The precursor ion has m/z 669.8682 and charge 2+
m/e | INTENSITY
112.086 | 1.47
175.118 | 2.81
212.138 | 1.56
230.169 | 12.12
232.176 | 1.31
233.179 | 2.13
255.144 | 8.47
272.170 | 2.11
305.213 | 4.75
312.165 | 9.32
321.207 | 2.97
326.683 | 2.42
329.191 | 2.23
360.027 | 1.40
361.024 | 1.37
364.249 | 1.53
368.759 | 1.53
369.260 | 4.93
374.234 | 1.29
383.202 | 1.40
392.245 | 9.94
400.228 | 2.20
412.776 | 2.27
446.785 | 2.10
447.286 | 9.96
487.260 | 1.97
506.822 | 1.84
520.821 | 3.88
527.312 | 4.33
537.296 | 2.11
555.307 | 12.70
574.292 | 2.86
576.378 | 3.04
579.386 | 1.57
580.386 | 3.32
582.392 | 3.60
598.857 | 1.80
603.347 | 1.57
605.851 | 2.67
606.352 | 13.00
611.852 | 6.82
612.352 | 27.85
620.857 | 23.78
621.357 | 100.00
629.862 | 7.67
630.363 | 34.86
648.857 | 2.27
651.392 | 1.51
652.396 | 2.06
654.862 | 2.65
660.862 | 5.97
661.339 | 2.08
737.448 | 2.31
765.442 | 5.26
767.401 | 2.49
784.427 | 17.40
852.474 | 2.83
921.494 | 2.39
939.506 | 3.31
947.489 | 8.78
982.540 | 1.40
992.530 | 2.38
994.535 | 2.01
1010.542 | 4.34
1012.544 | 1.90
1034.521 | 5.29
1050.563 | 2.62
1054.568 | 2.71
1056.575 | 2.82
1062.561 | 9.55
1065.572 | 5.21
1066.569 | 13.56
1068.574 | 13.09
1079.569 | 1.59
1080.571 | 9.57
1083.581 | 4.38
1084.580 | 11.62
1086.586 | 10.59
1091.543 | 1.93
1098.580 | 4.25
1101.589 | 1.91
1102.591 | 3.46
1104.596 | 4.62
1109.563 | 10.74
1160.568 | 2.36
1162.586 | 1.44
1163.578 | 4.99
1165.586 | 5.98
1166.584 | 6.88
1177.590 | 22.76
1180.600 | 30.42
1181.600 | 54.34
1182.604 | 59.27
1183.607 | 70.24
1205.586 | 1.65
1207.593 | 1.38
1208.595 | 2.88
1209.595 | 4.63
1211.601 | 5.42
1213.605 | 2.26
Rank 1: [TMTpro]-SYPISSAGPR
Confidence: very likely
PTMs: a TMTpro tag on the N-terminus
Calculated mass: 1337.7264 Da
Error: -3.4 ppm
Intensity explained: 15%
Backbone bonds with an ion: 8 of 9
Observed mass: 1337.722 Da
Order taken from the database: P3-I4
Fragment ions: 112.086 imm(R-NH3), 175.118 y1, 255.144 y2-NH3, 272.170 y2, 305.213 tag ion, 312.165 y3-NH3, 329.191 y3, 364.249 a1, 383.202 y4-NH3, 392.245 b1, 400.228 y4, 487.260 y5, 527.312 a2, 537.296 b2-H2O, 555.307 b2, 574.292 y6, 660.862 p-H2O++, 737.448 a4, 765.442 b4, 767.401 y8-NH3, 784.427 y8, 852.474 b5, 921.494 b6-H2O, 939.506 b6, 947.489 y9, 992.530 b7-H2O, 1010.542 b7

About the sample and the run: Conditions of this sample: fraction: 6. For digestion, trypsin was used. The spectra were recorded with HCD fragmentation.